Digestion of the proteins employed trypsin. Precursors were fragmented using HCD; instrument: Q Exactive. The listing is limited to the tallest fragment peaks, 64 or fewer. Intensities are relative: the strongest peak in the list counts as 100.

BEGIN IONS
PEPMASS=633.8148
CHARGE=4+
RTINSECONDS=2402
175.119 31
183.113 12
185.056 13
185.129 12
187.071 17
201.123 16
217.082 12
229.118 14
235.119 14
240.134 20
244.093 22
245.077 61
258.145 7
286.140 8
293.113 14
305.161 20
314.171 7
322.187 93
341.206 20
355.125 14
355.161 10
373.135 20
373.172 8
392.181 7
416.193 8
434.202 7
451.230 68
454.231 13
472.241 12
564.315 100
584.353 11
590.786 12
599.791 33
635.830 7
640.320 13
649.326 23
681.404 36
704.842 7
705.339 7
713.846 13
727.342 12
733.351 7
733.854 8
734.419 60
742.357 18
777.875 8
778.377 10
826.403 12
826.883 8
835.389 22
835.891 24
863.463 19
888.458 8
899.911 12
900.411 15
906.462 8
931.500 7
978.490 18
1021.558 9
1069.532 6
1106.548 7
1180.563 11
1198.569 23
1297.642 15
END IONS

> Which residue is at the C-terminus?
It is arginine (R).

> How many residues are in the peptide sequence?
Peptide length = 22 residues.

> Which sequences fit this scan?
EKDVPHSIYEVEGADEVAIEFR (0.99)

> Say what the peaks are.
{"y1+": 175.119, "int(SI-H2O)": 183.113, "int(AI)": 185.129, "int(EG)": 187.071, "int(SI)": 201.123, "int(DE-CO)": 217.082, "int(EV)": 229.118, "int(PH)": 235.119, "b2-H2O+": 240.134, "int(GAD)": 244.093, "int(DE)": 245.077, "b2+": 258.145, "int(VEG)": 286.140, "int(YE)": 293.113, "y2-NH3+": 305.161, "int(AIE)": 314.171, "y2+": 322.187, "b3-H2O+": 355.161, "int(EGAD)": 373.135, "b3+": 373.172, "int(YEV)": 392.181, "y3-NH3+": 434.202, "y3+": 451.230, "b4-H2O+": 454.231, "b4+": 472.241, "y4+": 564.315, "b10-H2O++": 590.786, "b10++": 599.791, "b11-H2O++": 640.320, "b11++": 649.326, "b12-H2O++": 704.842, "b12-NH3++": 705.339, "b12++": 713.846, "int(PHSIYE)": 727.342, "b13-H2O++": 733.351, "b13-H2O++ isotope": 733.854, "y6+": 734.419, "b13++": 742.357, "b14++": 777.875, "b14++ isotope": 778.377, "b15-NH3++": 826.883, "b15++": 835.389, "b15++ isotope": 835.891, "y7+": 863.463, "b8-H2O+": 888.458, "b16++": 899.911, "b16++ isotope": 900.411, "b8+": 906.462, "y8+": 978.490, "b9+": 1069.532, "y10+": 1106.548, "b10-H2O+": 1180.563, "b10+": 1198.569, "b11+": 1297.642}